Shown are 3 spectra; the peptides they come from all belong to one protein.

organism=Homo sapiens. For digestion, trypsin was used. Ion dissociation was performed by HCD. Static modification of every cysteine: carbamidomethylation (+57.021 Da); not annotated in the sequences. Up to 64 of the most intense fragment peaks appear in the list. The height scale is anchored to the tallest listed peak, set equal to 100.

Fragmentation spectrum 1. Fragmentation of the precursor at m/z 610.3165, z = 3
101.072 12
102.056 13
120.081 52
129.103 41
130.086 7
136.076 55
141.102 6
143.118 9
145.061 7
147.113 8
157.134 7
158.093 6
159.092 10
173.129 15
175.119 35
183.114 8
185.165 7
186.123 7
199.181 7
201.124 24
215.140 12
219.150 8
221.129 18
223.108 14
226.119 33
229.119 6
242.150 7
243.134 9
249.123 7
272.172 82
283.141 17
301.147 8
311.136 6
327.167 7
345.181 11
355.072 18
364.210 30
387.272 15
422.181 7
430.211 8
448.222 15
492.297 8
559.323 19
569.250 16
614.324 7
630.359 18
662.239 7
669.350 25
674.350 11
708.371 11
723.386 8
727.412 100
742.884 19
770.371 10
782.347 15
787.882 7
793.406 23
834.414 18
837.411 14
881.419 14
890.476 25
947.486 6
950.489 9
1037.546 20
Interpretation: GSVTFN(+0.98)GKFYPAGDVLR [confident]
Peak assignments:
101.072 12 unknown
102.056 13 unknown
120.081 52 imm. F
129.103 41 unknown
130.086 7 unknown
136.076 55 imm. Y
141.102 6 unknown
143.118 9 unknown
145.061 7 b2
147.113 8 unknown
157.134 7 unknown
158.093 6 y1-NH3
159.092 10 unknown
173.129 15 int VT-CO
175.119 35 y1
183.114 8 int VT-H2O
185.165 7 unknown
186.123 7 int GK
199.181 7 unknown
201.124 24 int VT
215.140 12 unknown
219.150 8 unknown
221.129 18 int TF-CO
223.108 14 unknown
226.119 33 b3-H2O
229.119 6 unknown
242.150 7 unknown
243.134 9 unknown
249.123 7 int TF
272.172 82 unknown
283.141 17 unknown
301.147 8 unknown
311.136 6 unknown
327.167 7 b4-H2O
345.181 11 b4
355.072 18 unknown
364.210 30 y7(2+)
387.272 15 y3
422.181 7 unknown
430.211 8 unknown
448.222 15 int FN(+0.98)GK
492.297 8 unknown
559.323 19 y5
569.250 16 unknown
614.324 7 unknown
630.359 18 y6
662.239 7 unknown
669.350 25 y12(2+)
674.350 11 unknown
708.371 11 unknown
723.386 8 unknown
727.412 100 y7
742.884 19 y13(2+)
770.371 10 unknown
782.347 15 unknown
787.882 7 unknown
793.406 23 y14(2+)
834.414 18 unknown
837.411 14 unknown
881.419 14 unknown
890.476 25 y8
947.486 6 unknown
950.489 9 unknown
1037.546 20 y9

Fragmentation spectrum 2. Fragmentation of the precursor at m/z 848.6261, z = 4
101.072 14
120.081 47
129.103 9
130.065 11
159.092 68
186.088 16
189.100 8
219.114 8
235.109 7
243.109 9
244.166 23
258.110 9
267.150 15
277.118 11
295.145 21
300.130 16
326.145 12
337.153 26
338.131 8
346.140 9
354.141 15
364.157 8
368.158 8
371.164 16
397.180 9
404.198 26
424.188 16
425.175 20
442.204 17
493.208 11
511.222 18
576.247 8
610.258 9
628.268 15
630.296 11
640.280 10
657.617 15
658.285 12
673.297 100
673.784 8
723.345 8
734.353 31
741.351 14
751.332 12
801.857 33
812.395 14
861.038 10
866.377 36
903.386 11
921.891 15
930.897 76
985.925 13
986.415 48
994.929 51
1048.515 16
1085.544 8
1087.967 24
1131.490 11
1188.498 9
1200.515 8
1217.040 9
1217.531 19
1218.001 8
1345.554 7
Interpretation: GGGQAAN(+0.98)ALAFGNSWQEETRPGCGATEPGDCPK [confident]
Peak assignments:
101.072 14 imm. Q
120.081 47 imm. F
129.103 9 y1-H2O
130.065 11 unknown
159.092 68 imm. W
186.088 16 int GQ
189.100 8 unknown
219.114 8 int AF
235.109 7 unknown
243.109 9 int GGQ
244.166 23 y2
258.110 9 int QE
267.150 15 unknown
277.118 11 unknown
295.145 21 unknown
300.130 16 b4
326.145 12 unknown
337.153 26 y6(2+)
338.131 8 unknown
346.140 9 unknown
354.141 15 b5-NH3
364.157 8 unknown
368.158 8 unknown
371.164 16 b5
397.180 9 unknown
404.198 26 y3
424.188 16 b6-H2O
425.175 20 b6-NH3
442.204 17 b6
493.208 11 unknown
511.222 18 unknown
576.247 8 y5
610.258 9 b8-H2O
628.268 15 b8
630.296 11 unknown
640.280 10 unknown
657.617 15 unknown
658.285 12 unknown
673.297 100 y6
673.784 8 unknown
723.345 8 b9-H2O
734.353 31 unknown
741.351 14 b9
751.332 12 y14(2+)
801.857 33 y15(2+)
812.395 14 b10
861.038 10 unknown
866.377 36 y16(2+)
903.386 11 y8
921.891 15 y17-H2O(2+)
930.897 76 y17(2+)
985.925 13 y18-H2O(2+)
986.415 48 y18-NH3(2+)
994.929 51 y18(2+)
1048.515 16 unknown
1085.544 8 unknown
1087.967 24 y19(2+)
1131.490 11 y20(2+)
1188.498 9 y21(2+)
1200.515 8 b14-NH3
1217.040 9 unknown
1217.531 19 unknown
1218.001 8 unknown
1345.554 7 y13

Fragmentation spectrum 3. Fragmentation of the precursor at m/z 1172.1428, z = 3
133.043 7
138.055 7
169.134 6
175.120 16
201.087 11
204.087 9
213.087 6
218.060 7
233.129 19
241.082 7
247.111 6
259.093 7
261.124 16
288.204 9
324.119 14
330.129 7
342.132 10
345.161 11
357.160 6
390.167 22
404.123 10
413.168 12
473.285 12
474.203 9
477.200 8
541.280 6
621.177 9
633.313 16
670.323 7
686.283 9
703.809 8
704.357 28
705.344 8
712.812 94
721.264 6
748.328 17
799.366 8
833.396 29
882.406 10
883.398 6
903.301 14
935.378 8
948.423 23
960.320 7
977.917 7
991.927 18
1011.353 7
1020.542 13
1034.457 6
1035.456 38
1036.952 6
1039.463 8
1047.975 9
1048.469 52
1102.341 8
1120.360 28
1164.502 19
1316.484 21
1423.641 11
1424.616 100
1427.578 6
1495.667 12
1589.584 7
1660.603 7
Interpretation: GCGEGCGPQGCPVCLAEETAPYESN(+0.98)EACGQLR [confident]
Peak assignments:
133.043 7 imm. C(cam)
138.055 7 unknown
169.134 6 unknown
175.120 16 y1
201.087 11 int AE
204.087 9 unknown
213.087 6 unknown
218.060 7 b2
233.129 19 int PY-CO
241.082 7 int EE-H2O
247.111 6 unknown
259.093 7 int EE
261.124 16 int PY
288.204 9 y2
324.119 14 unknown
330.129 7 int AEE
342.132 10 unknown
345.161 11 int CLA
357.160 6 int CPV
390.167 22 int PYE
404.123 10 b4
413.168 12 unknown
473.285 12 y4
474.203 9 int CLAE
477.200 8 int PYES
541.280 6 int PVCLA
621.177 9 b6
633.313 16 y5
670.323 7 int PVCLAE
686.283 9 unknown
703.809 8 y12-H2O(2+)
704.357 28 y6
705.344 8 unknown
712.812 94 y12(2+)
721.264 6 int PYESN(+0.98)E
748.328 17 y13(2+)
799.366 8 unknown
833.396 29 y7
882.406 10 unknown
883.398 6 unknown
903.301 14 b9
935.378 8 unknown
948.423 23 y8
960.320 7 unknown
977.917 7 unknown
991.927 18 unknown
1011.353 7 unknown
1020.542 13 unknown
1034.457 6 unknown
1035.456 38 y9
1036.952 6 unknown
1039.463 8 unknown
1047.975 9 unknown
1048.469 52 unknown
1102.341 8 unknown
1120.360 28 b11
1164.502 19 y10
1316.484 21 b13
1423.641 11 unknown
1424.616 100 y12
1427.578 6 unknown
1495.667 12 y13
1589.584 7 b15
1660.603 7 unknown

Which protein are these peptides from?
IgGFc-binding protein (FCGBP, Q9Y6R7).